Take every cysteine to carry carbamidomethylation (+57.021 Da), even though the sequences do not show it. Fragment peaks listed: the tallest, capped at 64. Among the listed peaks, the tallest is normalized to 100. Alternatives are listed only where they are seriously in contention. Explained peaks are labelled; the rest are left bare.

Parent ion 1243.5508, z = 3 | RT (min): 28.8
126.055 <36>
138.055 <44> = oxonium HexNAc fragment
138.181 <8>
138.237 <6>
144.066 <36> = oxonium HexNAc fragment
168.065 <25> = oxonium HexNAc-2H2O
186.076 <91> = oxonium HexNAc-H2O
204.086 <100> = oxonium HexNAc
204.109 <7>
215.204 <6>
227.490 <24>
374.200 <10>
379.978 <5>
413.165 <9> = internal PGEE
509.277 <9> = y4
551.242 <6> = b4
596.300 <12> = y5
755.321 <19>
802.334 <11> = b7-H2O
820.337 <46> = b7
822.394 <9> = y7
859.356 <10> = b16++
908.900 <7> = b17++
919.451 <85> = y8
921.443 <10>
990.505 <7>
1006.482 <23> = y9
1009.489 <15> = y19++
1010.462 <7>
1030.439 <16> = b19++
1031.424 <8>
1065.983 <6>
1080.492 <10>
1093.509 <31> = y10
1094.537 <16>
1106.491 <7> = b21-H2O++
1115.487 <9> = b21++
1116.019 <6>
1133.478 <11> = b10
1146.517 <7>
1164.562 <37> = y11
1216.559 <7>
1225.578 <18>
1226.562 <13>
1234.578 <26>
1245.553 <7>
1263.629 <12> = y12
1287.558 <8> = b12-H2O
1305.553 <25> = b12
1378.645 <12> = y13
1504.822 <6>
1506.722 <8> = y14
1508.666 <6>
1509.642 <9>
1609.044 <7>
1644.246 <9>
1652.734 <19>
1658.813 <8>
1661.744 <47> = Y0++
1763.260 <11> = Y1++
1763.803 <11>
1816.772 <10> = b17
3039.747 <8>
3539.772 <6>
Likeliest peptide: EFHHGPDPTDTAPGEEVQDVASSPPESSFQK plus O-linked sugar of composition HexNAc2 (+406.159 Da), site not determined
Probability: 0.90
Neutral mass: 3727.631 Da

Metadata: The sample analysed here came from Bos taurus. Sample conditions: strain: Holstein; material: rumen epithelium. Cleaved with trypsin. Instrument used: Q Exactive HF. Fragmentation used: HCD.